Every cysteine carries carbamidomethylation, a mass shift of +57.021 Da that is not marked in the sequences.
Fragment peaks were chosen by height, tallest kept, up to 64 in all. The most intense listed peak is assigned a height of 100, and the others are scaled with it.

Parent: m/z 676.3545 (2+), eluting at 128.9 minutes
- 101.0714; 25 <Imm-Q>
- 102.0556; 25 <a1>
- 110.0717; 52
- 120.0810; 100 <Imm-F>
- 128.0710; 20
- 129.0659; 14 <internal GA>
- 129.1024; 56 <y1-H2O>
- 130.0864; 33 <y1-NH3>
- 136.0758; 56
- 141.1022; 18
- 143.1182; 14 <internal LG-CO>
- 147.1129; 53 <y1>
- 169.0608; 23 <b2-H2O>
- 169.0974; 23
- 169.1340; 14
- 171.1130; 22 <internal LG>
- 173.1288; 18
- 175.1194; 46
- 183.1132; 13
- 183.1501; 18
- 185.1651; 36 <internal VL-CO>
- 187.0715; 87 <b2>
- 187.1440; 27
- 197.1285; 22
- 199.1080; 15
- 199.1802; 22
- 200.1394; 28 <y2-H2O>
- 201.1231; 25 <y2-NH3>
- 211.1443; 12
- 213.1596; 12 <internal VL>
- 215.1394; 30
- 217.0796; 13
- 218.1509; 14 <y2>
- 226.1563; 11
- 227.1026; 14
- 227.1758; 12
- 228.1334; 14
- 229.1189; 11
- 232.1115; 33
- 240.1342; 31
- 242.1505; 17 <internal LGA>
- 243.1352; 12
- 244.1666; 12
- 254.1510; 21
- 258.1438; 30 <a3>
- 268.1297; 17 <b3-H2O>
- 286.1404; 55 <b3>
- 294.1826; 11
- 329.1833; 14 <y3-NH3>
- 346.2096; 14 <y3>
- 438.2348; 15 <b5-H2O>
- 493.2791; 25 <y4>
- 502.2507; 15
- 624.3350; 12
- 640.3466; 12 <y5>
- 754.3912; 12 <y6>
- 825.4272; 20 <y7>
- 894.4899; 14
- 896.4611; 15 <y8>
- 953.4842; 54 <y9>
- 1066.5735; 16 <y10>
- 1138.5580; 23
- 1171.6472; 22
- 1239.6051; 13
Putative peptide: EGVLGAANFFQAK
Est. probability: 99%
Alternatives: none in contention
Backbone bonds with an ion: 11 of 12
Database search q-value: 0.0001
From protein: EF-hand domain-containing protein (efhd-1, Q9U2A6)
Protein positions: 632-644
Protein's organism: Caenorhabditis elegans

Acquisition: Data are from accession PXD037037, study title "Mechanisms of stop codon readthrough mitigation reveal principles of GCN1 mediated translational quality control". The study's record names Caenorhabditis elegans and Homo sapiens. Protease for the digest: trypsin. Spectra from Q Exactive HF, fragmentation method HCD.